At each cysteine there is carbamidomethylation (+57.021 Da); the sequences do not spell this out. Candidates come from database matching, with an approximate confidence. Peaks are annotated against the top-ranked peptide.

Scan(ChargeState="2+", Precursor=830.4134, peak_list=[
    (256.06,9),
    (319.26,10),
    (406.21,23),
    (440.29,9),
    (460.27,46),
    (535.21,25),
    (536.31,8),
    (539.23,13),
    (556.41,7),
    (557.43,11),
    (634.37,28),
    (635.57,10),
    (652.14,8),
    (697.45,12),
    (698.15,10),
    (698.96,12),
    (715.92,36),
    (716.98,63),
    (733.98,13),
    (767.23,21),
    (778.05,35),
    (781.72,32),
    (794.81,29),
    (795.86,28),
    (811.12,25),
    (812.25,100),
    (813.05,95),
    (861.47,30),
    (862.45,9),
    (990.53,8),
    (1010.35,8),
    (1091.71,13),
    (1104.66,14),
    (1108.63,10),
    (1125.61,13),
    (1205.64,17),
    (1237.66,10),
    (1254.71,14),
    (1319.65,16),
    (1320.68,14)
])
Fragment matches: 319.26 -> y3, 406.21 -> y4, 535.21 -> y5, 536.31 -> y5 iso1, 539.23 -> b5-NH3, 556.41 -> b5, 634.37 -> y6, 635.57 -> y6 iso1, 716.98 -> y13(2+), 861.47 -> y8, 862.45 -> y8 iso1, 990.53 -> y9, 1104.66 -> y10, 1108.63 -> b10-NH3, 1125.61 -> b10, 1205.64 -> y11, 1237.66 -> b11-NH3, 1254.71 -> b11, 1319.65 -> y12, 1320.68 -> y12 iso1
Proposed sequence: LNLNTNENIVESN(deam)GK
Conf.: 0.95
Other possibilities: none found
PTMs: deamidation on N13
Formula: C68H114N20O28
Theoretical neutral mass: 1658.8111 Da
Matched intensity: 38%
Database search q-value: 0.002
Species: Saccharomyces cerevisiae
Precursor neutral mass: 1658.812 Da
Order not shown by the fragments: L1-N2, N8-I9, N13-K15

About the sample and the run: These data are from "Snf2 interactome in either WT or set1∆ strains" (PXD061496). The sample was obtained from Saccharomyces cerevisiae. Sample details: material: Snf2-GFP affinity purification; extract: GFP nanobody pull-down, in-gel trypsin digest. Digestion protease: trypsin. MS instrument: Orbitrap Fusion. Low-resolution MS/MS; allow 0.5 m/z on fragment masses.